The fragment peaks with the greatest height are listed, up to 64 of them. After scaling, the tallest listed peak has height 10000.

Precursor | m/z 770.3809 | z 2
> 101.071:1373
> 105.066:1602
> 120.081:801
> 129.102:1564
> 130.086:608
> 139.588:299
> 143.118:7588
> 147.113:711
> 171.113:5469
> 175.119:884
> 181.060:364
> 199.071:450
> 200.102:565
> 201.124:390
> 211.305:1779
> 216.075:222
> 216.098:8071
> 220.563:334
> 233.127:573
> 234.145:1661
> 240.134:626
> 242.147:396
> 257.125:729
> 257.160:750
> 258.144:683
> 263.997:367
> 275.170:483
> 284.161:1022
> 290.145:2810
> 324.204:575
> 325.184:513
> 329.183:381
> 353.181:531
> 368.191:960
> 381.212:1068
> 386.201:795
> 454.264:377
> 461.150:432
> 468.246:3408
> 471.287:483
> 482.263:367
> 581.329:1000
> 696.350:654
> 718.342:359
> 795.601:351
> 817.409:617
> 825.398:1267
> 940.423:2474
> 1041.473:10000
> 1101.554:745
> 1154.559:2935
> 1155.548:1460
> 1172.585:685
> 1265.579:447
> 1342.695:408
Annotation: 147.113 -> y1, 234.145 -> y2, 381.212 -> y3, 468.246 -> y4, 581.329 -> y5, 696.350 -> y6, 825.398 -> y7, 940.423 -> y8, 1041.473 -> y9, 1154.559 -> y10, 171.113 -> b2, 258.144 -> b3, 386.201 -> b4, 129.102 -> y1-H2O, 130.086 -> y1-NH3, 1265.579 -> y11-NH3, 240.134 -> b3-H2O, 368.191 -> b4-H2O, 482.263 -> b5-NH3, 143.118 -> a2, 201.124 -> int. IS, 216.098 -> int. SQ, 242.147 -> int. QI, 329.183 -> int. ISQ, 461.150 -> int. TDED, 101.071 -> Imm-Q, 120.081 -> Imm-F
Call: GISQITDEDISFSK (very strong)
Modifications: none
Chemical formula: C66H106N16O26
Error: +0.5 ppm
Bond coverage: 12 of 13
Species: Bacillus subtilis
Precursor neutral mass: 1538.747 Da
Residues the ladder does not order: G1-I2

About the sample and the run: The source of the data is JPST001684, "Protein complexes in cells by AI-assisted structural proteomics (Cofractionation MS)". Derived from Bacillus subtilis subsp. subtilis str. 168. The enzyme used for digestion was trypsin. The peptides were measured on Q Exactive.